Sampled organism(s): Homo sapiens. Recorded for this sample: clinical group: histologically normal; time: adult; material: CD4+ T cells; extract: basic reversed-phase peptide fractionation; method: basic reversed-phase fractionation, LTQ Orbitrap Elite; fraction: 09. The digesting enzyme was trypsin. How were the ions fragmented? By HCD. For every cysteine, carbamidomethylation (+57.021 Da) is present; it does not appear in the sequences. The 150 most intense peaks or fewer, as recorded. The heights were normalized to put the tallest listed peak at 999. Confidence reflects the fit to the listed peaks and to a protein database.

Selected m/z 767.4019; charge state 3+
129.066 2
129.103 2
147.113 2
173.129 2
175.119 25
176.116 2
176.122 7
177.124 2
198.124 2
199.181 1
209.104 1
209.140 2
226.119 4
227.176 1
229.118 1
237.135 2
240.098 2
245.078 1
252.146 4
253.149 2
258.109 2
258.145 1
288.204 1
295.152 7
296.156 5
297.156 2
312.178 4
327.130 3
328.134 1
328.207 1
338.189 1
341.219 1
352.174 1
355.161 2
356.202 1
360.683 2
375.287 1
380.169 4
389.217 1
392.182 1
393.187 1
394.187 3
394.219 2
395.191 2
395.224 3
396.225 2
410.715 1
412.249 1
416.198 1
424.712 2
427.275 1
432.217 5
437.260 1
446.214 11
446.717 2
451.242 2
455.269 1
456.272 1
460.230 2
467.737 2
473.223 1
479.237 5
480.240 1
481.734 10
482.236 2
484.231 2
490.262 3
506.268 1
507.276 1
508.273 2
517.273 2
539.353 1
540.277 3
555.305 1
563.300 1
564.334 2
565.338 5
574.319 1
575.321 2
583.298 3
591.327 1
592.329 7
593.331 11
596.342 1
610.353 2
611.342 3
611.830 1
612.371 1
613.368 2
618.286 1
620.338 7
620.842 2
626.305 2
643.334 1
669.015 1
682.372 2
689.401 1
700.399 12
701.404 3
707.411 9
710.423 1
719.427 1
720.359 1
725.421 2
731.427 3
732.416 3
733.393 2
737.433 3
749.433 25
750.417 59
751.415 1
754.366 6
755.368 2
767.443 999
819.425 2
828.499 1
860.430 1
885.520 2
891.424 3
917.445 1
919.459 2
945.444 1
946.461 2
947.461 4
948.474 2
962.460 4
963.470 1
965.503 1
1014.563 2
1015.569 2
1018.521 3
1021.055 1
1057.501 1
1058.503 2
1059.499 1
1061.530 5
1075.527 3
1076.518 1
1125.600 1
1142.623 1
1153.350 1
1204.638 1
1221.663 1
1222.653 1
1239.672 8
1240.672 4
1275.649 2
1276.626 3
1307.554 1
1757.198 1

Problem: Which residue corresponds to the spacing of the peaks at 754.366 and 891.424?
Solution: Measured gap 137.058 versus residue mass 137.059: a match to histidine (H).

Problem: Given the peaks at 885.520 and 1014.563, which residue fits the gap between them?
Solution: Gap: 129.043 | Match: glutamate (E) | Residue mass: 129.043

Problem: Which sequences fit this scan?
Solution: (carb)-AQHVFQHAVPQEGKPITNQK
ID confidence: secure, 99%
Alternative assignments: -

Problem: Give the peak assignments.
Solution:
ion	m/z
y1-H2O	129.103
y1	147.113
y2-NH3	258.145
a3	352.174
int PQE	355.161
b3	380.169
y3	389.217
int AVPQ	396.225
b7 2+	446.214
b7 2+ isotope	446.717
a4	451.242
b8-NH3 2+	473.223
b4	479.237
b4 isotope	480.240
b8 2+	481.734
b8 2+ isotope	482.236
int FQHA	484.231
y4	490.262
int PQEGK	540.277
y10-NH3 2+	563.300
y11-NH3 2+	611.830
y11 2+	620.338
y11 2+ isotope	620.842
b5	626.305
y6	700.399
y6 isotope	701.404
b6	754.366
b6 isotope	755.368
y7	828.499
y8	885.520
b7	891.424
b8-NH3	945.444
b8	962.460
b8 isotope	963.470
y9	1014.563
y9 isotope	1015.569
b9	1061.530
y10-NH3	1125.600
y10	1142.623
y11-H2O	1221.663
y11-NH3	1222.653
y11	1239.672
y11 isotope	1240.672

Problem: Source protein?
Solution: Bleomycin hydrolase (BLMH, Q13867), residues 49 to 68.

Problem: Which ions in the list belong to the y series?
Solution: y1, y3, y4, y6, y7, y8, y9, y10 and y11.

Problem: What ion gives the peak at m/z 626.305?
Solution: m/z 626.305 is labelled b5, which refers to the first 5 residues (AQHVF), charge 1+.

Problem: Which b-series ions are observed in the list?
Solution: b3, b4, b5, b6, b7, b8 and b9.